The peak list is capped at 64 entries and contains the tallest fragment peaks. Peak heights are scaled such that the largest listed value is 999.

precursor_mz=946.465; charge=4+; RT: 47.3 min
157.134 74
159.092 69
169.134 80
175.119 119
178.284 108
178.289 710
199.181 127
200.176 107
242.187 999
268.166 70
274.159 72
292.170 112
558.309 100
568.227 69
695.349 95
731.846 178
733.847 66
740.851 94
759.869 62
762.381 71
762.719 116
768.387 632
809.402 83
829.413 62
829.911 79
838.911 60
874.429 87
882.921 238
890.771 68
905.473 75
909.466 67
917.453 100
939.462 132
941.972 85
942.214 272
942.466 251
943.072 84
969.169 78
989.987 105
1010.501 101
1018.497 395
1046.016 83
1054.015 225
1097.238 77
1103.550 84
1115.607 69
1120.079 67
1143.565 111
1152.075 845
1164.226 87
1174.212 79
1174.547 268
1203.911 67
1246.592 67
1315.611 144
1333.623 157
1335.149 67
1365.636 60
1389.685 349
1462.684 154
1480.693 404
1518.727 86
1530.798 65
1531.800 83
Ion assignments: 175.119 y1, 1389.685 y12, 695.349 y12^2, 1518.727 y13, 759.869 y13^2, 809.402 y14^2, 882.921 y15^2, 939.462 y16^2, 989.987 y17^2, 1018.497 y18^2, 1054.015 y19^2, 1103.550 y20^2, 1152.075 y21^2, 768.387 y21^3, 917.453 b8, 1246.592 b11, 1333.623 b12, 1480.693 b13, 740.851 b13^2, 838.911 b15^2, 874.429 b16^2, 1120.079 y21-CH4SO^2, 1143.565 y21-NH3^2, 1315.611 b12-H2O, 1462.684 b13-H2O, 731.846 b13-H2O^2, 829.911 b15-H2O^2, 199.181 a2, 942.214 prec-NH3^4, 268.166 internal-PVA, 942.466 prec-NH3^4+i
Likeliest peptide: LIDYGFHAPTMSFPVAGTLM(+15.99)VEPTESESKVELDR
Assignment confidence: very likely, 90%
Next best: none
PTMs: oxidation on M20 | Chemical formula: C168H260N40O55S2 | Bonds covered: 14 of 33 | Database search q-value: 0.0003 | From protein: Glycine dehydrogenase (decarboxylating) (gcvP, Q8XD33) | Residues: 837-870 | Observed mass: 3781.831 Da | Residues whose order the peaks leave open: L1-A8, P9-M11, P23-D33

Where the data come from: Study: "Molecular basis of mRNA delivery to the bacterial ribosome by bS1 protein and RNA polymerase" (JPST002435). Sample: Escherichia coli. Sample conditions: fraction: peptide SEC fraction 5. The peptides result from digestion with trypsin. Instrument: Orbitrap Fusion Lumos; fragmentation: HCD.